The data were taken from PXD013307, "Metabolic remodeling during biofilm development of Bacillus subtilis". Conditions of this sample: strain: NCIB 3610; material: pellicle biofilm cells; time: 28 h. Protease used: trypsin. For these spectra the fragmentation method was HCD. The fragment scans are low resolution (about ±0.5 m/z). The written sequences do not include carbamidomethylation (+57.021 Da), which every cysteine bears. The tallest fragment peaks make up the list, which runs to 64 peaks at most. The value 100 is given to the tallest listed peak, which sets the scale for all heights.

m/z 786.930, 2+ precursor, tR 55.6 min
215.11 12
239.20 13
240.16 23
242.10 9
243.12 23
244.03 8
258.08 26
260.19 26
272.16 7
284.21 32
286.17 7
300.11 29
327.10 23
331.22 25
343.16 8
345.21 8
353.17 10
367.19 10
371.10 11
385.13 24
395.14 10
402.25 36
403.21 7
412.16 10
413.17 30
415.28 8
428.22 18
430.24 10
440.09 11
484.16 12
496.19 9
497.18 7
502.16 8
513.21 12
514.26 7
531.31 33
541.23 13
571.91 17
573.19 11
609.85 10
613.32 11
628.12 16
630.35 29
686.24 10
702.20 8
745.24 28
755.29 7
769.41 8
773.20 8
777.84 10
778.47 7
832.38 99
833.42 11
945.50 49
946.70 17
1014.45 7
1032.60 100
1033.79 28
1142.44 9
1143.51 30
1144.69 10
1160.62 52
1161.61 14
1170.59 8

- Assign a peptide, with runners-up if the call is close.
    IGIEQSLSDVEAALK (99%)

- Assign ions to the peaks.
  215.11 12 ?
239.20 13 ?
240.16 23 ?
242.10 9 y2-H2O
243.12 23 y2-NH3
244.03 8 ?
258.08 26 ?
260.19 26 y2
272.16 7 ?
284.21 32 b3
286.17 7 ?
300.11 29 ?
327.10 23 ?
331.22 25 y3
343.16 8 ?
345.21 8 ?
353.17 10 ?
367.19 10 ?
371.10 11 ?
385.13 24 a4 or y4-NH3
395.14 10 b4-H2O
402.25 36 y4
403.21 7 y4 isotope
412.16 10 ?
413.17 30 b4
415.28 8 ?
428.22 18 ?
430.24 10 ?
440.09 11 ?
484.16 12 ?
496.19 9 ?
497.18 7 ?
502.16 8 ?
513.21 12 a5 or y5-H2O
514.26 7 ?
531.31 33 y5
541.23 13 b5
571.91 17 ?
573.19 11 ?
609.85 10 ?
613.32 11 y6-NH3
628.12 16 ?
630.35 29 y6
686.24 10 ?
702.20 8 y13++
745.24 28 ?
755.29 7 ?
769.41 8 ?
773.20 8 ?
777.84 10 precursor-H2O++
778.47 7 ?
832.38 99 y8
833.42 11 y8 isotope
945.50 49 y9
946.70 17 ?
1014.45 7 ?
1032.60 100 y10
1033.79 28 y10 isotope
1142.44 9 ?
1143.51 30 ?
1144.69 10 ?
1160.62 52 y11
1161.61 14 y11 isotope
1170.59 8 ?

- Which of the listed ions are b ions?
  b3, b4 and b5.

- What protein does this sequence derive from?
  UPF0180 protein YkuS (ykuS, O34783), residues 5 to 19.

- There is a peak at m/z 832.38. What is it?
  At m/z 832.38: y8, corresponding to the last 8 residues (SDVEAALK), charge 1+.

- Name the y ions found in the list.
  y2, y3, y4, y5, y6, y8, y9, y10, y11 and y13.